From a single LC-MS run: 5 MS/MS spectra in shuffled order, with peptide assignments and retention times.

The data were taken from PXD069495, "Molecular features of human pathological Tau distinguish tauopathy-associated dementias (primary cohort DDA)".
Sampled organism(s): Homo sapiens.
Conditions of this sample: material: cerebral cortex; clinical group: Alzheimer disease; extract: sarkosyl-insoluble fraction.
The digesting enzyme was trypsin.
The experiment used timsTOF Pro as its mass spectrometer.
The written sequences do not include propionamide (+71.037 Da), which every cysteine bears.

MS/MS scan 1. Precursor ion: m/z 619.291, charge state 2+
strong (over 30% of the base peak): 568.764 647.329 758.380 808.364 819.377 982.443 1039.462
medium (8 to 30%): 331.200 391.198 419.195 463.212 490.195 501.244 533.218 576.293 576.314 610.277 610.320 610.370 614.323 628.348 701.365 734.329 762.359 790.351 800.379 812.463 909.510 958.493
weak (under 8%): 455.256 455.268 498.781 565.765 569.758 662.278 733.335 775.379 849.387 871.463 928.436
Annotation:
391.198	a4
419.195	b4
463.212	y3
490.195	internal PGYGD
568.764	y10^2
576.293	y4
610.277	precursor-H2O^2
647.329	y5
662.278	b7
762.359	y6
819.377	y7
982.443	y8
1039.462	y9
Peptide candidates:
1. TPGYGDAINCR | very strong
Recorded at 28.4 min

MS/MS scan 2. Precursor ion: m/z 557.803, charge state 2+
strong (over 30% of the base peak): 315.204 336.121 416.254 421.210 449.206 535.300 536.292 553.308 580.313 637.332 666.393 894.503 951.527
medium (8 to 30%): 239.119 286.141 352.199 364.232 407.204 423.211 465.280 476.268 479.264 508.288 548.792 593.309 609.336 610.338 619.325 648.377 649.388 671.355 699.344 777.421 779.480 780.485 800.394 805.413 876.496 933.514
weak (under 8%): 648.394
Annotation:
286.141	internal GDI
315.204	y3
336.121	b3
352.199	internal IHT
364.232	internal IIH
407.204	internal HTPA
416.254	y4
421.210	a4
449.206	b4
465.280	internal IIHT
476.268	y9^2
479.264	internal DIIH
535.300	y5-H2O
536.292	y5-NH3
548.792	precursor-H2O^2
553.308	y5
648.377	y6-H2O
666.393	y6
671.355	a6
699.344	b6
779.480	y7
800.394	b7
876.496	y8-H2O
894.503	y8
933.514	y9-H2O
951.527	y9
Peptide candidates:
1. YGDIIHTPAK | very strong
Recorded at 26.1 min

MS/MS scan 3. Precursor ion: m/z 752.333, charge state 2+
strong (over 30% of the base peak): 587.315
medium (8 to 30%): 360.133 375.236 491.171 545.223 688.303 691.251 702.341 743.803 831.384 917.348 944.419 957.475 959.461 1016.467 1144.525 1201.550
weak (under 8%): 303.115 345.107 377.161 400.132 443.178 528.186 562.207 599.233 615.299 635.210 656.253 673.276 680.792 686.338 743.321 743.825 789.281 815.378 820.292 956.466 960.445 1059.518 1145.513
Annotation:
303.115	b3
360.133	b4
375.236	y3
528.186	b6-NH3
545.223	b6
587.315	y5
656.253	b7-NH3
673.276	b7
688.303	y12^2
702.341	y6
743.321	precursor-H2O^2
743.825	precursor-NH3^2
831.384	y7
917.348	b9
959.461	y8
1016.467	y9
1144.525	y10
1201.550	y11
Peptide candidates:
1. GACGQGQEDPN(deam)SLR | very strong
Recorded at 18.3 min

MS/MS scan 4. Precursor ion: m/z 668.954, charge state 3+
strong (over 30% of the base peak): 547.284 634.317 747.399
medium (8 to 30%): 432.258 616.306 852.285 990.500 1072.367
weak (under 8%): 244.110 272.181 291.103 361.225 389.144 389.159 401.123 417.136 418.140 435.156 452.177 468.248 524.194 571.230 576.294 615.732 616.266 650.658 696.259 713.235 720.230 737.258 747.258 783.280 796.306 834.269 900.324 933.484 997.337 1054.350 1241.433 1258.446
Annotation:
244.110	internal GW
361.225	y3
417.136	b4-H2O
418.140	internal DQC
432.258	y4
435.156	b4
547.284	y5
616.306	y6-H2O
634.317	y6
720.230	b6-NH3
737.258	b6
747.399	y7
834.269	b7-H2O
852.285	b7
933.484	y8
990.500	y9
997.337	b8-H2O
1054.350	b9-H2O
1072.367	b9
1241.433	b10-NH3
1258.446	b10
Peptide candidates:
1. N(deam)GFDQCDYGWLSDASVR | strong
Recorded at 80.5 min

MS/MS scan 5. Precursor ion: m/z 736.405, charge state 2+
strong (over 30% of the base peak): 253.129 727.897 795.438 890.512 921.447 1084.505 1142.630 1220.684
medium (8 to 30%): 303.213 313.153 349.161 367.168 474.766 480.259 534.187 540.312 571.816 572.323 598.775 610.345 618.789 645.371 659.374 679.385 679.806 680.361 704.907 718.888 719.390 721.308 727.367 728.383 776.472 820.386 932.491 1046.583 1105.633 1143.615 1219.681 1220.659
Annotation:
253.129	y2
313.153	b3-NH3
349.161	y3-H2O
367.168	y3
480.259	y4
540.312	b5
571.816	y10^2
610.345	b11^2
659.374	b6-H2O
679.385	y12^2
727.897	precursor-NH3^2
795.438	y7
932.491	y8
1105.633	b10
1142.630	y10
1219.681	b11
1220.684	b11 13C
Peptide candidates:
1. NSKPIHTTILNPH | very strong
Recorded at 19.6 min